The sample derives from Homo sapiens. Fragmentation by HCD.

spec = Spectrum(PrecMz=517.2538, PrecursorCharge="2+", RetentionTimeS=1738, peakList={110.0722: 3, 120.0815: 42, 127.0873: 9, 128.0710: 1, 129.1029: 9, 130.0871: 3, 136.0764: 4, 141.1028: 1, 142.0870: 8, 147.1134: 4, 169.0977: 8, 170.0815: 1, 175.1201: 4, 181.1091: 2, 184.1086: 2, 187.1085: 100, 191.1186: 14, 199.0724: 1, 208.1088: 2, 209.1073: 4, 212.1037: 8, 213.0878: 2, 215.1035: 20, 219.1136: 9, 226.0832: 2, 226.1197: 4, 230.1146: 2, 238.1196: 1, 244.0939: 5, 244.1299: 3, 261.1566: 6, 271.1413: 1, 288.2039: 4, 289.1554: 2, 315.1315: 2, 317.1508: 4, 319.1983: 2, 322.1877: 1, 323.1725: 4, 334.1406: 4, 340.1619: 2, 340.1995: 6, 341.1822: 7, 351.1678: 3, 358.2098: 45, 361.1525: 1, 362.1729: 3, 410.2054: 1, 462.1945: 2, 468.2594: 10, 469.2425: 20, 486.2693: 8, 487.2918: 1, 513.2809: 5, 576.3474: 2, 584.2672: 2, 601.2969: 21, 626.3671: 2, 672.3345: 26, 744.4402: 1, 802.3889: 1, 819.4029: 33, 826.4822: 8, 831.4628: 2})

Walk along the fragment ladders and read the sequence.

The uncharged mass of the precursor at m/z 517.2538 (2+) is 1032.493 Da.

y fragments, read from the C-terminus, starting with one water and one proton (19.018):
y1 147.1134: +128.0956 = K
y2 261.1566: +114.0432 = N
y3 358.2098: +97.0532 = P
y4 486.2693: +128.0595 = Q
y5 601.2969: +115.0276 = D
y6 672.3345: +71.0376 = A
y7 819.4029: +147.0684 = F
From the final y ion to the whole peptide (MH+): 214.10 = a gap consistent with D + V

Reading the b ions from the N-terminus, with a proton (1.007) as the start:
b2 215.1035: +214.0962 = a gap consistent with D + V
b3 362.1729: +147.0694 = F

These singly charged ions give only part of the sequence: <214.0962>FADQPNK.

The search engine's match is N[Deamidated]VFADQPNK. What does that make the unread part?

214.0962 = N[Deamidated]V (calculated 214.095)
Peptide mass: 1032.488 Da (calculated).

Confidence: 0.99
Annotated peaks:
y(1): 147.1134
y(2): 261.1566
y(3): 358.2098
y(4): 486.2693
y(5): 601.2969
y(6): 672.3345
y(7): 819.4029
y(7)(2+): 410.2054
b(2): 215.1035
b(3): 362.1729
y(1)-18: 129.1029
y(1)-17: 130.0871
y(2)-17: 244.1299
y(3)-18: 340.1995
y(3)-17: 341.1822
y(4)-18: 468.2594
y(4)-17: 469.2425
y(5)-17: 584.2672
a(2): 187.1085
internal PN-28: 184.1086
internal FA-28: 191.1186
internal PN: 212.1037
internal FA: 219.1136
internal QP: 226.1197
internal DQ: 244.0939
internal ADQ: 315.1315
internal FAD: 334.1406
internal QPN: 340.1619
immonium F: 120.0815